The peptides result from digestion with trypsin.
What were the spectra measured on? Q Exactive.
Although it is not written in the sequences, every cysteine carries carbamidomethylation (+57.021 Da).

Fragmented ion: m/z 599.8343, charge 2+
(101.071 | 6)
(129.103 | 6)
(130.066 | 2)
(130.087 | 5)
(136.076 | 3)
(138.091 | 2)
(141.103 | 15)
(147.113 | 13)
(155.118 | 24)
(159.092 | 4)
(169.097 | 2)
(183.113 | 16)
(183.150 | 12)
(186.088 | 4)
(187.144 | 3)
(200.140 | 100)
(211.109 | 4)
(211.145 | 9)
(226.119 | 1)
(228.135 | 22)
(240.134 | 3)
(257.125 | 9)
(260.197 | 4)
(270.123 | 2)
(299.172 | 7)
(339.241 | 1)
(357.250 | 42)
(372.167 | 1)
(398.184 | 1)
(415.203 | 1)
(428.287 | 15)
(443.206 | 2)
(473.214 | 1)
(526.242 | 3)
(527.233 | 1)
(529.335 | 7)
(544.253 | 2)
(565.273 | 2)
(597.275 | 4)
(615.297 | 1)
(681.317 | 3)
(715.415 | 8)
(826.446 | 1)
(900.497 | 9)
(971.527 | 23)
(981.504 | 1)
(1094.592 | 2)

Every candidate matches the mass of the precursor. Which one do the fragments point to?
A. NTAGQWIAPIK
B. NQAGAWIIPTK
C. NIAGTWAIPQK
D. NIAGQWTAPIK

D, that is, NIAGQWTAPIK. Compare the matched b and y ions: 4 for A, 1 for B, 5 for C and 10 for D.

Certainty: 99%
Explained peaks: 200.140 (a2), 357.250 (y3), 971.527 (y9), 228.135 (b2), 141.103 (int. AP-CO), 428.287 (y4), 147.113 (y1), 183.150 (int. PI-CO), 900.497 (y8), 257.125 (int. AGQ), 211.145 (int. PI), 715.415 (y6), 529.335 (y5), 299.172 (b3), 101.071 (imm Q), 129.103 (y1-H2O), 130.087 (y1-NH3), 260.197 (y2), 186.088 (int. GQ), 159.092 (imm W), 211.109 (b2-NH3), 169.097 (int. AP), 443.206 (int. AGQW), 826.446 (y7-NH3), 473.214 (int. GQWT), 372.167 (int. GQW), 339.241 (y3-H2O)